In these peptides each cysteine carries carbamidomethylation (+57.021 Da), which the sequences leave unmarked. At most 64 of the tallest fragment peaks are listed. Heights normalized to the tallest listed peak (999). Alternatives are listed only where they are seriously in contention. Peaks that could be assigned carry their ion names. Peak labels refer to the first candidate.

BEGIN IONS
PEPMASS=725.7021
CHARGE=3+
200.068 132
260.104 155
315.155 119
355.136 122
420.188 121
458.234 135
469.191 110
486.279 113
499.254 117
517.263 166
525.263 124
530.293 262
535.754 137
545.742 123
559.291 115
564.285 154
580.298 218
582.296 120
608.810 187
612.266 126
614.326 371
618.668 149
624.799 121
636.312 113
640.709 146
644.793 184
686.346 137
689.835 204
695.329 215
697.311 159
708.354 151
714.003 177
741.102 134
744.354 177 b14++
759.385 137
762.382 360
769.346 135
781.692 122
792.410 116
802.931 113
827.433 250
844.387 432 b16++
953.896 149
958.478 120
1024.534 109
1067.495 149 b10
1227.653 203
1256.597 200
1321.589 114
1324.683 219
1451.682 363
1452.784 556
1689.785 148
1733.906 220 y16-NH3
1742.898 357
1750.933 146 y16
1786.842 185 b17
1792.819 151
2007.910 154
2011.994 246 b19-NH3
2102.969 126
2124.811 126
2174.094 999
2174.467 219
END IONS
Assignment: [+42.0106]-SSAHFNRGPAYGLSAEVKNK
Confidence: probable
PTMs: acetylation on the N-terminus
Calculated mass: 2174.0869 Da
Matched intensity: 13%
Bonds covered: 5 of 19
Protein: Calponin-1 (Cnn1, Q08091)
Position in protein: 2-21
Organism: Mus musculus
Order taken from the database: S1-H4, F5-A10, Y11-S14, A15-E16, K18-K20

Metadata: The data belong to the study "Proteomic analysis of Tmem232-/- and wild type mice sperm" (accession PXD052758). Sample from Mus musculus. Sample details: material: sperm from caudal epididymis; time: 8 weeks old; multiplexed genotypes: Tmem232 knockout and wild type. Digested with trypsin. Spectrometer: timsTOF Pro. Where isotope peaks gave a fragment's charge, it was converted to its singly charged m/z.